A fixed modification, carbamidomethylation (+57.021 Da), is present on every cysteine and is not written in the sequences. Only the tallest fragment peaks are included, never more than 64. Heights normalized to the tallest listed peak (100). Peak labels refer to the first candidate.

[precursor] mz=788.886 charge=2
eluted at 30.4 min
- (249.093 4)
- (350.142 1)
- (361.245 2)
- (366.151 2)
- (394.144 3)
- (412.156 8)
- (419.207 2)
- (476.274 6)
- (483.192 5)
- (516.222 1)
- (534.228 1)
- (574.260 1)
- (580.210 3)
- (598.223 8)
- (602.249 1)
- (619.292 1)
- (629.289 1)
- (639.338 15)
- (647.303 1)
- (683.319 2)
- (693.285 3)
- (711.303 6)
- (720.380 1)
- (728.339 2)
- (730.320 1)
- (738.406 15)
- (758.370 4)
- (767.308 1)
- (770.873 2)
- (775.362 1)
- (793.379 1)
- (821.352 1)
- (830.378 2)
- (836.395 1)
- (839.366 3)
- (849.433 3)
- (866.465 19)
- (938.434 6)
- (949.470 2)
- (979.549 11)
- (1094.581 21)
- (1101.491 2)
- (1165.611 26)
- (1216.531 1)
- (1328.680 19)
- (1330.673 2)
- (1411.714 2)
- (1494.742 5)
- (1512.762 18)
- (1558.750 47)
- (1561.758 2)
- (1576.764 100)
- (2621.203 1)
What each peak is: 361.25: y3 +LTK | 476.27: y4 +D | 639.34: y5 +Y | 738.41: y6 +V | 866.47: y7 +Q | 979.55: y8 +L | 1094.58: y9 +D | 1165.61: y10 +A | 1328.68: y11 +Y | 249.09: b2 +M(+15.99)T | 412.16: b3 +Y | 483.19: b4 +A | 598.22: b5 +D | 711.30: b6 +L | 839.37: b7 +Q | 938.43: b8 +V | 1101.49: b9 +Y | 1216.53: b10 +D | 849.43: y7-NH3 | 1411.71: y12-H2O | 394.14: b3-H2O | 580.21: b5-H2O | 647.30: b6-CH4SO | 693.29: b6-H2O | 775.36: b7-CH4SO | 821.35: b7-H2O | 1576.76: prec
Proposed peptide: M(+15.99)TYADLQVYDLTK
P(correct): 99%
Calculated monoisotopic mass: 1575.7491 Da | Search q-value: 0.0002 | Observed mass: 1575.757 Da

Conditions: Organism: Phytophthora nicotianae. Recorded for this sample: material: zoospore flagella membrane fraction; time: zoospore stage; medium: V8 liquid medium, then 2% water agar for 7 days, zoospores released in water; extract: membrane-enriched (Mem-PER), SDS-PAGE gel band in-gel tryptic digest. The digesting enzyme was trypsin. Acquisition was done on timsTOF Pro.